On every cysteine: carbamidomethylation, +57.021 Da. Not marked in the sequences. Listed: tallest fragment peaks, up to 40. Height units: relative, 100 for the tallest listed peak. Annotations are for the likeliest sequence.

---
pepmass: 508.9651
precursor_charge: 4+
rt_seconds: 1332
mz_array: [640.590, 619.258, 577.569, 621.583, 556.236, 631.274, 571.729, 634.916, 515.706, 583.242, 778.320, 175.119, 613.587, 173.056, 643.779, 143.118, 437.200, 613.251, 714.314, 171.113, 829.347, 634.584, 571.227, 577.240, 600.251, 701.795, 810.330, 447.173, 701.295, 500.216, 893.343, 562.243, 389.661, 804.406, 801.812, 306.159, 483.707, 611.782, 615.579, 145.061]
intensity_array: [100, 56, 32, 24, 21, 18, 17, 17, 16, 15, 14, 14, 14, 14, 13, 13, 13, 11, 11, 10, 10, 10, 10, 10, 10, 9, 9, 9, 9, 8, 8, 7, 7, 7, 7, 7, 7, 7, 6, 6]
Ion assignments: {"y1 +R": 175.119, "y2 +M": 306.159, "y3 +M": 437.200, "y5 +GH": 631.274, "y6 +M[Oxidation]": 778.320, "y6(2+)": 389.661, "y7 +D": 893.343, "y7(2+)": 447.173, "y8(2+) +H": 515.706, "y10(2+) +KQ": 643.779, "y11(2+) +D": 701.295, "y12(2+) +W[Dioxidation]": 810.330, "y13(3+) +Q": 583.242, "y14(3+) +D": 621.583, "y15(3+) +G": 640.590, "b2 +IG": 171.113, "b11(2+)": 701.795, "y6-64": 714.314, "y7-64": 829.347, "y8-64(2+)": 483.707, "y9-17(2+)": 571.227, "y10-64(2+)": 611.782, "y12-17(2+)": 801.812, "b9-17(2+)": 562.243, "a2": 143.118, "int GD-28": 145.061, "int GD": 173.056}
Leading candidate: IGDQW[Dioxidation]DKQHDM[Oxidation]GHMMR (confidence 90%)
Mods: dioxidation on W5 and oxidation on M11 | Chemical formula: C82H125N27O28S3 | Monoisotopic mass: 2031.8349 Da | Error: -1.8 ppm | Bond coverage: 13 of 15 | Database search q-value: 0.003 | From protein: Fibronectin (FN1, P02751) | Location: 480-495 | Organism: Homo sapiens | Precursor neutral mass: 2031.831 Da

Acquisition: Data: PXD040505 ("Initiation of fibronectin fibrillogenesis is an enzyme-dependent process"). The sample comes from Homo sapiens. The study asks whether fibronectin fibril formation starts with an enzyme-dependent step before force transmission, namely fibronectin oxidation by lysyl oxidase family members. Mass spectrometry was used to detect oxidation of lysine residues on fibronectin. Proteolysis: trypsin. Fragmentation mode: HCD.